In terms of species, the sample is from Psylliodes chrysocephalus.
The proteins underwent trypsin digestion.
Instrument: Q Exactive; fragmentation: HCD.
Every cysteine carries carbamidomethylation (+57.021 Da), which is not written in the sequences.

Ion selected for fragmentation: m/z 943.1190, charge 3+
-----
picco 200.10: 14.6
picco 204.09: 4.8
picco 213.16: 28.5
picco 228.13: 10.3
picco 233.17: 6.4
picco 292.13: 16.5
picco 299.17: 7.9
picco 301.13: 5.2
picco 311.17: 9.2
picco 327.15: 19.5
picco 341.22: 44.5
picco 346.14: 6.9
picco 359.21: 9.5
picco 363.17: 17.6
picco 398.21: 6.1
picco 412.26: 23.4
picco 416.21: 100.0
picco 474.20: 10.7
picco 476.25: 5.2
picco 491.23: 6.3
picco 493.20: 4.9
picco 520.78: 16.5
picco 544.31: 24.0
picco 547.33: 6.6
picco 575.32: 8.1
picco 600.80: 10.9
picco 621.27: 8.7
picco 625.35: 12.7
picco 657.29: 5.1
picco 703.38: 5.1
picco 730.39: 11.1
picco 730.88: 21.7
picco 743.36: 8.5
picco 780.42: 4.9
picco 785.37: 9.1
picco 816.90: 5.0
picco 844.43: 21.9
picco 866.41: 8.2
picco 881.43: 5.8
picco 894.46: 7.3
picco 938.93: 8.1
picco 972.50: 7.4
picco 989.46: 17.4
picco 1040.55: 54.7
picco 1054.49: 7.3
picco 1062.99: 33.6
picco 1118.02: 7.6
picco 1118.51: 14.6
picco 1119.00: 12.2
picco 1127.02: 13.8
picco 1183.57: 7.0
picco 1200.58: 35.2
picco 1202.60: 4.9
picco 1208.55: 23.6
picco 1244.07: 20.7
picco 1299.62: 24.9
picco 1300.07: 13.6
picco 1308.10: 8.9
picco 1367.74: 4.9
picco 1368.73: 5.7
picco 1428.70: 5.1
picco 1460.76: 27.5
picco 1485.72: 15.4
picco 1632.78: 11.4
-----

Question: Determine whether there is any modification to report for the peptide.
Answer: No, none to report.

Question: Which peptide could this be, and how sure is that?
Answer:
1. LVQAYQFTDEFGEVCPVNWKPGDK (high)

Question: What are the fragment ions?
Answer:
416.21  y4+
544.31  y5+
730.39  y6+
844.43  y7+
1040.55  y9+
520.78  y9++
1200.58  y10+
600.80  y10++
1428.70  y12+
1485.72  y13+
743.36  y13++
1632.78  y14+
816.90  y14++
938.93  y16++
989.46  y17++
1062.99  y18++
1127.02  y19++
1208.55  y20++
1244.07  y21++
1308.10  y22++
213.16  b2+
341.22  b3+
412.26  b4+
575.32  b5+
703.38  b6+
398.21  y4-H2O+
1183.57  y10-NH3+
1054.49  y18-NH3++
1118.02  y19-H2O++
1118.51  y19-NH3++
547.33  a5+
200.10  QA internal
228.13  VQ internal
292.13  YQ internal
299.17  VQA internal
301.13  NW internal
311.17  PVN internal
363.17  QAY internal
491.23  QAYQ internal
493.20  FTDE internal
625.35  PVNWK internal